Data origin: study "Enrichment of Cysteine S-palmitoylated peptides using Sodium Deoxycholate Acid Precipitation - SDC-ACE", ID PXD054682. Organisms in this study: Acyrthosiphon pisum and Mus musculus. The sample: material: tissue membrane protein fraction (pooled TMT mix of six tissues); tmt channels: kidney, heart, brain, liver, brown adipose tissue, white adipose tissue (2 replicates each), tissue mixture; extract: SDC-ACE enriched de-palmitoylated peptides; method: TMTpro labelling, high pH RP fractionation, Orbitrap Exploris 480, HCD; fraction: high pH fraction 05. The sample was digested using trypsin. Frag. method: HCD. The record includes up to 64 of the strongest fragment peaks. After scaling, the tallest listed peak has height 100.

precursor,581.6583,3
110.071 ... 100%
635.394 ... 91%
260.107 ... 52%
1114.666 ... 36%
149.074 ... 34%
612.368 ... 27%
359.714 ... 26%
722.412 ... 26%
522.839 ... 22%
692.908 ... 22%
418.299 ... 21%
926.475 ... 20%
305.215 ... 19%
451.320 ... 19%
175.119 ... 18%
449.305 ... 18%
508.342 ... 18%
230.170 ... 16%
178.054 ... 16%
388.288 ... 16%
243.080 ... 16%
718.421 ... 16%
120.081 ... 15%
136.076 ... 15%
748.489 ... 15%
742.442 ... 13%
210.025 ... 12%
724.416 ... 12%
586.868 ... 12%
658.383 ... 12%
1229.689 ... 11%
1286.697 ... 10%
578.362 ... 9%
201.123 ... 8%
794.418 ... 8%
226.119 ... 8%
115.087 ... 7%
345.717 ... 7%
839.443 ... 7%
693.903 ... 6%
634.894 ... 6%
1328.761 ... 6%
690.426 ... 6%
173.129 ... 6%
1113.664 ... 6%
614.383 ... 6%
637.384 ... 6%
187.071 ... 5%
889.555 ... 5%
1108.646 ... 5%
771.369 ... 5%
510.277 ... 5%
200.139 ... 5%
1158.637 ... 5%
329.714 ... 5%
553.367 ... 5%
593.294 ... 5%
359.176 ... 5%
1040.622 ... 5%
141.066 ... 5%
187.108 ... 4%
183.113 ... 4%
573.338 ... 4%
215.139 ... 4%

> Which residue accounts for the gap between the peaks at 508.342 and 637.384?
Gap of 129.042 observed, consistent with residue mass 129.043 for glutamate (E).

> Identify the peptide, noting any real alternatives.
(tmtpro)-LYHVSDSEGK(tmtpro) [firm]

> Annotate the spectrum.
110.071: immonium H; 136.076: immonium Y; 305.215: tag ion; 359.714: b3(2+); 418.299: b1; 451.320: y1; 508.342: y2; 510.277: b6(2+); 553.367: a2; 637.384: y3; 690.426: a3; 718.421: b3; 724.416: y4; 839.443: y5; 926.475: y6

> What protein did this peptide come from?
Villin-1 (Vil1, Q62468, Mus musculus), residues 255 to 264.